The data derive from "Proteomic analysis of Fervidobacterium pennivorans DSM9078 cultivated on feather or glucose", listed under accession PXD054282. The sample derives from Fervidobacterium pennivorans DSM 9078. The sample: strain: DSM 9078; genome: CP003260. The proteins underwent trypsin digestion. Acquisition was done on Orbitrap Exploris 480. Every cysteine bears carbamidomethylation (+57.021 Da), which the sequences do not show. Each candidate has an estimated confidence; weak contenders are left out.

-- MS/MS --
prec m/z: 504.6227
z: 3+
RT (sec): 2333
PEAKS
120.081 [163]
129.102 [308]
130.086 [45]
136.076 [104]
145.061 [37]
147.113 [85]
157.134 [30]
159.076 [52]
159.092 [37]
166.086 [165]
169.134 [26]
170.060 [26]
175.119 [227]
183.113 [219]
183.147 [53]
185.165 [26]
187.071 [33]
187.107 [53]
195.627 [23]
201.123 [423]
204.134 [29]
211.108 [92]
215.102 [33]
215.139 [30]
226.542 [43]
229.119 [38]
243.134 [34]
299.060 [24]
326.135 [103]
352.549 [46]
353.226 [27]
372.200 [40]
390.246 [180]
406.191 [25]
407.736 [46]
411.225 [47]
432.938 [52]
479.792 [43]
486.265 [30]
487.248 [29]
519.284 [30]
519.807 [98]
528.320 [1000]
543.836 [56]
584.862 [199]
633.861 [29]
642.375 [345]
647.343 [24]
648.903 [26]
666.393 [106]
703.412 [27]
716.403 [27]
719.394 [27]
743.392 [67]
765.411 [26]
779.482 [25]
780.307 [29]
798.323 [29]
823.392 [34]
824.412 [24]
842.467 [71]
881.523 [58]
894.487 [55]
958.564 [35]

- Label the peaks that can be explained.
  175.119 y1 +R; 390.246 y3 +SK; 195.627 y3^2; 703.412 y6 +VVD; 479.792 y8^2 +VR; 528.320 y9^2 +P; 584.862 y10^2 +I; 642.375 y11^2 +D; 229.119 b2 +EV; 519.807 y9-NH3^2; 633.861 y11-NH3^2; 211.108 b2-H2O; 326.135 b3-H2O; 201.123 a2; 187.107 int. VD-CO; 215.102 int. VD; 666.393 int. PVRVVD

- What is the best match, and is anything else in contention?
  EVDIPVRVVDSKR
Conf.: almost certain

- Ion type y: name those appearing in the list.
  y1, y3, y6, y8, y9, y10 and y11.

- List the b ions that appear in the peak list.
  b2.

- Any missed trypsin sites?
  2 skipped, after R7 and K12.